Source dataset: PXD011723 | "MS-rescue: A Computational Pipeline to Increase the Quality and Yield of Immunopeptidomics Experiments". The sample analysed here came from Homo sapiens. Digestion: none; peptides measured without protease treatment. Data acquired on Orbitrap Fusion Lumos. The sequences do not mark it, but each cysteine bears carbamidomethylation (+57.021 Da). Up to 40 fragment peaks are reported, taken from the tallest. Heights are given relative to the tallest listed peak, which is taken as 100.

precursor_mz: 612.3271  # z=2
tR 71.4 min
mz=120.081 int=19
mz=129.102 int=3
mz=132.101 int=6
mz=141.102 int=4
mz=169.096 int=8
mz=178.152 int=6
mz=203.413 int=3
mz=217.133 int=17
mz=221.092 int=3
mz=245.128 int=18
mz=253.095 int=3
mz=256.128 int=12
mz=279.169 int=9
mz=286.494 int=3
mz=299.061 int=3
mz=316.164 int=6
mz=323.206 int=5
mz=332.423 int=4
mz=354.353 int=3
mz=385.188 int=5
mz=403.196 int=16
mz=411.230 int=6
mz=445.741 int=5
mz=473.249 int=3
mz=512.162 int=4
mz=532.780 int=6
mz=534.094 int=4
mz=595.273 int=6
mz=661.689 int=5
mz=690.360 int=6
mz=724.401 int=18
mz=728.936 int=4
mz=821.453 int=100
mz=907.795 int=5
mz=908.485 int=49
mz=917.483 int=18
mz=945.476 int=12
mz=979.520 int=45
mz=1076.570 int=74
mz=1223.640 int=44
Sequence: FPASPPKGYFL
Certainty: confident, 99%
Chemical formula: C62H86N12O14
Theoretical neutral mass: 1222.6386 Da
Precursor error: +0.8 ppm
Matched intensity: 88%
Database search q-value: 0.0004
Source protein: Ubiquitin-conjugating enzyme E2 S (UBE2S, Q16763)
Measured neutral mass: 1222.640 Da
Labelled peaks:
mz,ion
821.453,y7
1076.570,y10
908.485,y8
979.520,y9
1223.640,precursor
120.081,imm F
917.483,a9
724.401,y6
245.128,b2
217.133,a2
403.196,b4
945.476,b9
256.128,internal PAS
279.169,y2
169.096,internal PA
316.164,b3
132.101,y1
690.360,internal PPKGYF
411.230,y7 2+
385.188,b4-H2O
323.206,internal PPK
445.741,y8-H2O 2+
141.102,internal PA-CO
221.092,internal GY